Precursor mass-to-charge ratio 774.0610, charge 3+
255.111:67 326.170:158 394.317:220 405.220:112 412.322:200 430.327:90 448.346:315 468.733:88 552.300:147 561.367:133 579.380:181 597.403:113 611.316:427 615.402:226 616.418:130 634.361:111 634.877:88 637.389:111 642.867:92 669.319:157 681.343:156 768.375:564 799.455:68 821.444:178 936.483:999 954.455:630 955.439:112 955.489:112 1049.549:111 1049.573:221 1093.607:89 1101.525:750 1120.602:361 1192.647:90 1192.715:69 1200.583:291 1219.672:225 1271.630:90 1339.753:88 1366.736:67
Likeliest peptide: DRPIEPLDLAVFWSEFVMR - 99%
Modifications: none
Formula: C108H162N26O29S
Explained intensity: 61%
Backbone bonds with an ion: 9 of 18
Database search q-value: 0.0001
Residues whose order the peaks leave open: D1-E5, P6-D8, F16-R19
Matched peaks:
- y4, 552.300
- y5, 681.343
- y6, 768.375
- y7, 954.455
- y8, 1101.525
- y9, 1200.583
- y10, 1271.630
- b5, 611.316
- b8, 936.483
- b9, 1049.573
- b10, 1120.602
- b11, 1219.672
- b12, 1366.736
- b2-NH3, 255.111
- int(PLD), 326.170

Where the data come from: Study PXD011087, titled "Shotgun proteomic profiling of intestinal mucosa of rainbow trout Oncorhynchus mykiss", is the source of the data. Derived from Oncorhynchus mykiss. Sample conditions: material: posterior intestinal mucosa; treatment: Yersinia ruckeri biotype 1 (CSF007-82) bath exposure; time: 3 days post exposure; extract: FASP tryptic digest. Proteolytic enzyme: trypsin. Acquisition was done on TripleTOF 5600.